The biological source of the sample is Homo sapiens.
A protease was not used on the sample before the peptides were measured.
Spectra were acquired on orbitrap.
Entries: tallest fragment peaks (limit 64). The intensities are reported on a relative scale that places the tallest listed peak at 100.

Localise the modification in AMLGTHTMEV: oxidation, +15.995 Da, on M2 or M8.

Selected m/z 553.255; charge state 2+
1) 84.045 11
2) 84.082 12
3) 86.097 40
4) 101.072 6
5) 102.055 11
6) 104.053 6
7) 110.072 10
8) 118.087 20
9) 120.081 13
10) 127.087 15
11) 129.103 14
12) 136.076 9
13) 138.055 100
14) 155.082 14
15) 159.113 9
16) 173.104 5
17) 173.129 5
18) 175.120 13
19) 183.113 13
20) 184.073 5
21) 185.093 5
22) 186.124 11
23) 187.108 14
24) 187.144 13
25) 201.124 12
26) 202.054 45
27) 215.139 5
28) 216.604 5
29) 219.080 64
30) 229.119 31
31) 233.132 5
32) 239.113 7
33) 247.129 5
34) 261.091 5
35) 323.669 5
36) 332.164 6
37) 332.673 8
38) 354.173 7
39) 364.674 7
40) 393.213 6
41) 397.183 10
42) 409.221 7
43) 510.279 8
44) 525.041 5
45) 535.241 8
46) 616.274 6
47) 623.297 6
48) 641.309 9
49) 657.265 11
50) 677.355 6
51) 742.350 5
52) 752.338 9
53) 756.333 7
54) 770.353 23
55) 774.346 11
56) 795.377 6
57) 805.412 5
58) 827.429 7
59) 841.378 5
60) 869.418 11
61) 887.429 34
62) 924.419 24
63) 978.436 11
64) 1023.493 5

Fits M2, not M8: b2 at 219.080, y7 at 774.346 and y8 at 887.429. Position of the modification: M2. Written out: AM(+15.99)LGTHTMEV.

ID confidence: confident, 99%
Assigned peaks: {"y1": 118.087, "y2": 247.129, "y5": 616.274, "y7": 774.346, "y8": 887.429, "b2": 219.080, "b3": 332.164, "b7++": 364.674, "y2-H2O": 229.119, "y7-H2O": 756.333, "y8-H2O": 869.418, "b2-CH4SO": 155.082, "b8-H2O": 841.378, "internal GTHT": 397.183, "internal LGTH": 409.221, "imm. E-H2O": 84.045, "imm. L/I": 86.097, "imm. E": 102.055, "imm. M": 104.053, "imm. H": 110.072}